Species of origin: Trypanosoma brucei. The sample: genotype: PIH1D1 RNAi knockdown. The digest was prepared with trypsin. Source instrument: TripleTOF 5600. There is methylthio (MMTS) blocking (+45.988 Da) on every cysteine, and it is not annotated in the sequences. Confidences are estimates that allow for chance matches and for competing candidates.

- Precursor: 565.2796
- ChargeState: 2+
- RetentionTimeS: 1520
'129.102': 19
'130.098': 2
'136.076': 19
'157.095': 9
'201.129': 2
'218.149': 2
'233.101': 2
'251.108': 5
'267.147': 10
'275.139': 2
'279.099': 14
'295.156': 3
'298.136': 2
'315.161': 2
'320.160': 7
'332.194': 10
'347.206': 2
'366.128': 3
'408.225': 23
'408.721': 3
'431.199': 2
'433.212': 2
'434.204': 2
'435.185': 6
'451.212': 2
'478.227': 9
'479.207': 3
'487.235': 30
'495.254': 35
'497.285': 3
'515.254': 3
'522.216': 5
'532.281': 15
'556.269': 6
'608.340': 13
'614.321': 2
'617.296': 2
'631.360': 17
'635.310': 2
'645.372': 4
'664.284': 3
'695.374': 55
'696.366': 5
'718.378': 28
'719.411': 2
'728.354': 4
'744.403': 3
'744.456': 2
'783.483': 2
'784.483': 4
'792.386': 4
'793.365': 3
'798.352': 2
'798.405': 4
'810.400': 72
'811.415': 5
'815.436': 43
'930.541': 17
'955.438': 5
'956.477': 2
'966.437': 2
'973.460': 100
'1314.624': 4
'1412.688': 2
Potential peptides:
1. GVYDSIYNAK, probability 99%
Modifications: none
Monoisotopic mass: 1128.5451 Da
Error: -0.4 ppm
Share of listed intensity explained: 66%
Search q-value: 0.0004
Ions assigned: y(8) at 973.460; y(7) at 810.400; y(6) at 695.374; y(4) at 495.254; y(8) 2+ at 487.235; a(2) at 129.102; imm Y at 136.076; int. YD at 279.099; y(5) at 608.340; y(3) at 332.194; y(4)-NH3 at 478.227; b(2) at 157.095; b(3) at 320.160; parent-H2O 2+ at 556.269; b(4) at 435.185; y(7) M+1 at 811.415; y(8)-H2O at 955.438; y(6) M+1 at 696.366; b(5) at 522.216; y(7)-H2O at 792.386; int. YDS at 366.128; int. YDSI at 479.207; y(7)-NH3 at 793.365; y(2) at 218.149; b(7) at 798.352; y(3)-NH3 at 315.161; b(6)-H2O at 617.296; b(6) at 635.310; b(9)-NH3 at 966.437